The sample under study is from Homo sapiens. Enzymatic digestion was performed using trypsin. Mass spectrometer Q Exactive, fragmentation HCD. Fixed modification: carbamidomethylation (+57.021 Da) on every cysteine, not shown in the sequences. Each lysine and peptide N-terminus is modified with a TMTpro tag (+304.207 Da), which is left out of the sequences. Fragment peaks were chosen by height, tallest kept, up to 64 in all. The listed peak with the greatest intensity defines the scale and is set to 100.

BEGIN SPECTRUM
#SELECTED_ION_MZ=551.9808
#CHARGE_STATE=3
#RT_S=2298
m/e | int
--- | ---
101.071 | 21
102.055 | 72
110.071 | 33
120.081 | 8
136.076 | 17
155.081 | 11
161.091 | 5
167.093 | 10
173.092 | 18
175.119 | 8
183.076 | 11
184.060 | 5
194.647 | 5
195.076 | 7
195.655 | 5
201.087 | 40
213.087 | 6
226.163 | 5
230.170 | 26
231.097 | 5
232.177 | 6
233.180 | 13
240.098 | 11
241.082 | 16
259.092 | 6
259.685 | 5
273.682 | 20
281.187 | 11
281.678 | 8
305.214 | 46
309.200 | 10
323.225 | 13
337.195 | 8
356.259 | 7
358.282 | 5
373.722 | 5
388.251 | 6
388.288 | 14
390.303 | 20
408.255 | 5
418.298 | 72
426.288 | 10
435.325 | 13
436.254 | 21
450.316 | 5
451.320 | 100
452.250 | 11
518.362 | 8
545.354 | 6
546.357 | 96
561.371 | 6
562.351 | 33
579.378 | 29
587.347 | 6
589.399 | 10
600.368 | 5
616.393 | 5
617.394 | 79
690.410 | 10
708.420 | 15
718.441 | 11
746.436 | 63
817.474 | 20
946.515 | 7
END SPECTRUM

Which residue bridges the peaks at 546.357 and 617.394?
The separation is 71.037, consistent with alanine (A) at residue mass 71.037.

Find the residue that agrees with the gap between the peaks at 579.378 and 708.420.
Between the peaks lies a gap of 129.042, matching glutamate (E), for which the residue mass is 129.043.

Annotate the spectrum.
451.320  y1+ +K
226.163  y1++
579.378  y2+ +Q
708.420  y3+ +E
418.298  b1+ +L
546.357  b2+ +Q
617.394  b3+ +A
746.436  b4+ +E
817.474  b5+ +A
946.515  b6+ +E
561.371  y2-H2O+
562.351  y2-NH3+
281.678  y2-NH3++
690.410  y3-H2O+
600.368  b3-NH3+
390.303  a1+
518.362  a2+
589.399  a3+
718.441  a4+
173.092  internal AE-CO
183.076  internal AE-H2O
201.087  internal AE
231.097  internal EE-CO
241.082  internal EE-H2O
259.092  internal EE
101.071  imm(Q)
102.055  imm(E)
305.214  whole tag

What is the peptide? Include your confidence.
LQAEAEEQK (0.99)

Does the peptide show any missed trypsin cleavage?
None were missed.

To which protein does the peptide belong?
LIM domain only protein 7 (LMO7, Q8WWI1), residues 1363 to 1371.

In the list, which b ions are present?
b1, b2, b3, b4, b5 and b6.

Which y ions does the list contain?
y1, y2 and y3.